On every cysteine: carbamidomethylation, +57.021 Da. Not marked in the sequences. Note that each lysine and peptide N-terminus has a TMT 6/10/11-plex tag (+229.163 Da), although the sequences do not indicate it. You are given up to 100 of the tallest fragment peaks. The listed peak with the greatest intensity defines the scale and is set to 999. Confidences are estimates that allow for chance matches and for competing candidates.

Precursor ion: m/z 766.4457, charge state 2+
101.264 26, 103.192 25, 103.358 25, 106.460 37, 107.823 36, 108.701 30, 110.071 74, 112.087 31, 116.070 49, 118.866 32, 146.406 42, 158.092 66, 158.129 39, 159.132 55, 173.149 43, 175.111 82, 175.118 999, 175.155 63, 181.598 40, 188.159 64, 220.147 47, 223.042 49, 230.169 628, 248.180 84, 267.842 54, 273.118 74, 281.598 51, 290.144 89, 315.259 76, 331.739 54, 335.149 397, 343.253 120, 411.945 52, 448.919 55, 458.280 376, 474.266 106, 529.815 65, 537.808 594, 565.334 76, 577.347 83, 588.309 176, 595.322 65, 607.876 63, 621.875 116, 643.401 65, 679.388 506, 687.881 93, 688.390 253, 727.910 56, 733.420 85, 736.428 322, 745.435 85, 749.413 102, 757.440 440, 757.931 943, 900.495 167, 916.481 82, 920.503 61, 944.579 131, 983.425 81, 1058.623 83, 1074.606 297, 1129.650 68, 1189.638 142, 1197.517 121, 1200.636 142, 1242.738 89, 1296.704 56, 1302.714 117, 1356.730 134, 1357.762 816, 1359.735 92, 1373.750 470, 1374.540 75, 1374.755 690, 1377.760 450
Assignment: LDKENALDR
Estimated probability: 0.50
Could also be: LDKENAIDR (confidence 0.50)
These differ only by I and L, which have the same mass.
Explained peaks, taking the likeliest candidate: y1 (175.12) | precursor-17^2 (757.93) | b8 (1357.76) | tag ion (230.17) | y7^2 (537.81) | b8^2 (679.39) | precursor-18^2 (757.44) | b2 (458.28) | y7 (1074.61) | y5 (588.31) | y8 (1189.64) | b4 (944.58) | b1 (343.25) | b7^2 (621.88) | y4 (474.27) | y2 (290.14) | b7 (1242.74) | b5 (1058.62) | b6^2 (565.33) | a1 (315.26) | y2-17 (273.12) | b6 (1129.65) | y1-17 (158.09) | y8^2 (595.32) | b5^2 (529.82) | Imm-R-17 (112.09)

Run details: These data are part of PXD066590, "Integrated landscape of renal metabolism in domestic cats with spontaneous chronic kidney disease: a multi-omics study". organism=Felis catus. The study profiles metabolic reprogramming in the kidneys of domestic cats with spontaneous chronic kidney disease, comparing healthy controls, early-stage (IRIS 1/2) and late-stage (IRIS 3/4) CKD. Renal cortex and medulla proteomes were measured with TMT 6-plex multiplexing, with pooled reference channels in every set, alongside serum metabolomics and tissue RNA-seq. Enzyme used for proteolysis: trypsin. The measurements were made on Orbitrap Fusion Lumos.